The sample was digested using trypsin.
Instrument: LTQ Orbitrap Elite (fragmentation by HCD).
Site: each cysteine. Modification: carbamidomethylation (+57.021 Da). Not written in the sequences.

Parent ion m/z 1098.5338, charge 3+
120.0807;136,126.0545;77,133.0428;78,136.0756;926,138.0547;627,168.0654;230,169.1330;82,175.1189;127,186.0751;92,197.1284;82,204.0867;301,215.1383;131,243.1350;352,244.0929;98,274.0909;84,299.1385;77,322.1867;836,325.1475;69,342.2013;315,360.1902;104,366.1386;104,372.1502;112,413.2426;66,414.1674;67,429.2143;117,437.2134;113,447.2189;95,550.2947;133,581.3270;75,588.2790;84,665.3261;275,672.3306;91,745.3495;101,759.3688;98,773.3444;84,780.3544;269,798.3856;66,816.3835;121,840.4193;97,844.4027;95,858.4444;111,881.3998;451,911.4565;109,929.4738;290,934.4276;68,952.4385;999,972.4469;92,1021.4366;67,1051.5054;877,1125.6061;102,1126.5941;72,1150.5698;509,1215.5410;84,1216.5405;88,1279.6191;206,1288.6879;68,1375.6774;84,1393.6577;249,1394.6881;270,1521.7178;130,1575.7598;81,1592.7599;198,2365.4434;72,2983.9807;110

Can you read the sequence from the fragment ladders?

With m/z 1098.5338 and charge 3+, the precursor has a neutral mass of 3292.580 Da.

Reading the y ions from the C-terminus, with water plus a proton (19.018) as the start:
y1 175.1189: +156.1011 = R
y2 322.1867: +147.0678 = F
y3 437.2134: +115.0267 = D
y4 550.2947: +113.0813 = L/I
y5 665.3261: +115.0314 = D
y6 780.3544: +115.0283 = D
y7 881.3998: +101.0454 = T
y8 952.4385: +71.0387 = A
y9 1051.5054: +99.0669 = V
y10 1150.5698: +99.0644 = V
y11 1279.6191: +129.0493 = E
y12 1393.6577: +114.0386 = N
y13 1521.7178: +128.0601 = Q
y14 1592.7599: +71.0421 = A
MH+ exceeds the last y ion by 1700.83, corresponding to an unresolved gap

b-ion ladder, read starting at the N-terminus, from a single proton (1.007):
b2 243.1350: +242.1277 = perhaps E + L/I, or K + N (order unknown)
b3 342.2013: +99.0663 = V
b ion 672.3306: +330.1293 = an unresolved gap
b ion 759.3688: +87.0382 = S
b ion 858.4444: +99.0756 = V
b ion 929.4738: +71.0294 = A
b ion 1125.6061: +196.1323 = perhaps P + V (order unknown)

Joining the ladders at b 1125.6061 and y 1592.7599: 576.23 = an unresolved gap

Putting the steps together: [242.1277 Da]V[330.1293 Da]SVA[196.1323 Da][576.23 Da]AQNEVVATDDLDFR. This is not a full sequence. Each L may be isoleucine.

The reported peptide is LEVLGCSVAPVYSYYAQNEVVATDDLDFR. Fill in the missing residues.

Gap 242.1277 -> LE (242.127)
Gap 330.1293 -> LGC(+57.02) (330.136)
Gap 196.1323 -> PV (196.121)
Gap 576.23 -> YSYY (576.222)
The whole peptide comes to 3292.560 Da, against 3292.580 measured.

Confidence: 99%
Ions assigned:
y8: 952.4385
imm(Y): 136.0756
y9: 1051.5054
y2: 322.1867
y10: 1150.5698
y7: 881.3998
b2: 243.1350
b3: 342.2013
b9: 929.4738
y5: 665.3261
y6: 780.3544
y12: 1393.6577
y11: 1279.6191
y14: 1592.7599
imm(F): 120.0807
y4: 550.2947
a2: 215.1383
y13: 1521.7178
y1: 175.1189
y3: 437.2134
internal QNE: 372.1502
b8: 858.4444
b9-H2O: 911.4565
internal PVY: 360.1902
b11: 1125.6061
b7: 759.3688
internal NE: 244.0929
b8-H2O: 840.4193
b6: 672.3306
b13: 1375.6774
internal PV-CO: 169.1330
internal PV: 197.1284
imm(C(cam)): 133.0428
y8-H2O: 934.4276
internal YSY: 414.1674